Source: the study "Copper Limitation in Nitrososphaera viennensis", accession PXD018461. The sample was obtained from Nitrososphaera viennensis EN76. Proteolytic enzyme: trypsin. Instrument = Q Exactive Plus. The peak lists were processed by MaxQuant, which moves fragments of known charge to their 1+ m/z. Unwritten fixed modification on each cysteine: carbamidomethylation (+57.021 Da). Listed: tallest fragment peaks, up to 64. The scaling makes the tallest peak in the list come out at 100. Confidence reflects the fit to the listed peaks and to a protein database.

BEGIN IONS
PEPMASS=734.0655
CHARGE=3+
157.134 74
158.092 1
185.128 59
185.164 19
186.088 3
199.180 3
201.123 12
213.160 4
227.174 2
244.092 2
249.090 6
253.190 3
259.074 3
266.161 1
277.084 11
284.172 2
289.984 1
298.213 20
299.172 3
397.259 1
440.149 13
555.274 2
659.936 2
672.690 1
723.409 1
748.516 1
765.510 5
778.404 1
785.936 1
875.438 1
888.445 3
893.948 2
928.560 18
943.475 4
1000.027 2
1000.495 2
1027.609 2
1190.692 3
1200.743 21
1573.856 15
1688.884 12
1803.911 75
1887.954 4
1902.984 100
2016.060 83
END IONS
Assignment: AIIVDDEEDIRSSIREVLK
How sure: strong, 90%
Modifications: none | Chemical formula: C94H162N26O34 | Calculated mass: 2199.1747 Da | Mass error: -0.0 ppm | Intensity explained: 84% | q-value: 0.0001 | Protein: Putative signal transduction response regulator, receiver domain (NVIE_0132, A0A060HFD6) | Location: 142-160 | Taxon: Nitrososphaera viennensis | Measured neutral mass: 2199.175 Da | Order not fixed by the main ion series: A1-I2, E7-D9, I10-K19
Ions assigned: y_16 = 1902.984, y_17 = 2016.060, y_15 = 1803.911, a_2 = 157.134, b_2 = 185.128, y_10 = 1200.743, b_3 = 298.213, internal IV-CO = 185.164, y_13 = 1573.856, y_14 = 1688.884, internal SI = 201.123, y_16-NH3 2+ = 943.475, internal IV = 213.160, internal II-CO = 199.180, internal II = 227.174, y_15-NH3 2+ = 893.948, y_17-NH3 2+ = 1000.027, y_17 3+ = 672.690